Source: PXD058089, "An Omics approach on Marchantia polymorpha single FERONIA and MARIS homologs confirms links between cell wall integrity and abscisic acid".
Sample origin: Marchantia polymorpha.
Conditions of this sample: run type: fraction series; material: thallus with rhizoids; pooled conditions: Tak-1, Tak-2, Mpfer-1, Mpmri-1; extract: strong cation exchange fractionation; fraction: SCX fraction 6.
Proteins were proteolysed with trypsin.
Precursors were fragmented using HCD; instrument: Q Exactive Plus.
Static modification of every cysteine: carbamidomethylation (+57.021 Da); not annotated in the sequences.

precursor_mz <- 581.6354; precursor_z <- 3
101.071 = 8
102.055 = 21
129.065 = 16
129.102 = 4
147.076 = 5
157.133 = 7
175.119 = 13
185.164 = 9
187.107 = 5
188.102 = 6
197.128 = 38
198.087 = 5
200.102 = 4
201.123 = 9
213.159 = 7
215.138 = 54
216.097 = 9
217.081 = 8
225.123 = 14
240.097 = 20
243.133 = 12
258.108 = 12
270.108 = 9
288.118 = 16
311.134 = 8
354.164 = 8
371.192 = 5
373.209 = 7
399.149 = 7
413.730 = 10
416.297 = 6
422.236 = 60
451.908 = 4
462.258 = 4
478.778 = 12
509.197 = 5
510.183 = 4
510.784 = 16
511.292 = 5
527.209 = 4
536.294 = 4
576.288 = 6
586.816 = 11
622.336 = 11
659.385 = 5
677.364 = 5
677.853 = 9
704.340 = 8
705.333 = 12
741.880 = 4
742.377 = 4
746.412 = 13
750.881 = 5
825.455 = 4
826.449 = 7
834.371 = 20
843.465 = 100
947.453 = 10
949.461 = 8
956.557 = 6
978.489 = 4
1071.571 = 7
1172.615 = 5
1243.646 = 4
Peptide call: EIEQATDIPSQDLKR, near certain
Molecular formula: C73H123N21O28 | Mass error: -0.2 ppm | Intensity explained: 69% | Bonds covered: 10 of 14 | Protein match: Cullin family profile domain-containing protein (AXG93_1175s1200, A0A176VMM1) | Residues: 590-604 | Taxon: Marchantia polymorpha | Order not fixed by the main ion series: E1-I2, E3-Q4, Q11-D12, L13-K14
Fragment annotation: {"843.465": "y7", "422.236": "y7 2+", "215.138": "a2", "102.055": "a1", "240.097": "int(EQ-H2O)", "288.118": "int(ATD)", "225.123": "b2-H2O", "746.412": "y6", "175.119": "y1", "478.778": "y8 2+", "258.108": "int(EQ)", "243.133": "b2", "622.336": "y11 2+", "586.816": "y10 2+", "413.730": "y7-NH3 2+", "677.853": "y12-NH3 2+", "216.097": "int(SQ)", "270.108": "int(ATD-H2O)", "354.164": "b3-H2O", "101.071": "imm(Q)", "217.081": "int(TD)", "1071.571": "y9", "826.449": "y7-NH3", "188.102": "int(SQ-CO)", "416.297": "y3", "956.557": "y8", "677.364": "y12-H2O 2+", "659.385": "y5", "750.881": "y13 2+", "198.087": "int(SQ-H2O)", "1172.615": "y10", "371.192": "int(IEQ)", "536.294": "y9 2+", "825.455": "y7-H2O", "742.377": "y13-NH3 2+", "1243.646": "y11", "200.102": "int(QA)", "741.880": "y13-H2O 2+"}